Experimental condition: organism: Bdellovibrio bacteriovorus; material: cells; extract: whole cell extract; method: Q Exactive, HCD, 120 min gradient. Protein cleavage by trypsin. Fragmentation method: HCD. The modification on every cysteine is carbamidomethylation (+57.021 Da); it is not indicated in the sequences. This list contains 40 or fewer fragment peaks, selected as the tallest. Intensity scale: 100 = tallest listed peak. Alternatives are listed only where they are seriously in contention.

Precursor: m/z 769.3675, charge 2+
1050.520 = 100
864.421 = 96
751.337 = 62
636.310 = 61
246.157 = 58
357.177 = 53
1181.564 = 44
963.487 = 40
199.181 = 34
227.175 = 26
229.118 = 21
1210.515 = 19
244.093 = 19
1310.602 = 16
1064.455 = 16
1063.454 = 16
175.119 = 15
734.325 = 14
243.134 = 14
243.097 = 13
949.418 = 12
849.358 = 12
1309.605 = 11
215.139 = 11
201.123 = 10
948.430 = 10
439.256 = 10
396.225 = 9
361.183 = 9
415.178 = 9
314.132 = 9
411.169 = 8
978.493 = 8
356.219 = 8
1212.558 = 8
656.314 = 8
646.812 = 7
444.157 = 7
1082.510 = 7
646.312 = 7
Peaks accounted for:
mz,ion
175.119,y1 +R
246.157,y2 +A
361.183,y3 +D
636.310,y5 +FQ
751.337,y6 +D
864.421,y7 +I
963.487,y8 +V
1050.520,y9 +S
1181.564,y10 +M
229.118,b2 +LD
357.177,b3 +Q
646.312,y11-H2O 2+
201.123,a2
244.093,int(DQ)
646.812,y11-H2O 2+ isotope
Call: LDQMSVIDFQDAR [0.99]
Modifications: none
Molecular formula: C65H104N18O23S
Calculated mass: 1536.7242 Da
Mass error: -2.5 ppm
Matched intensity: 66%
Bond coverage: 10 of 12
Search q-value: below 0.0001
Measured neutral mass: 1536.720 Da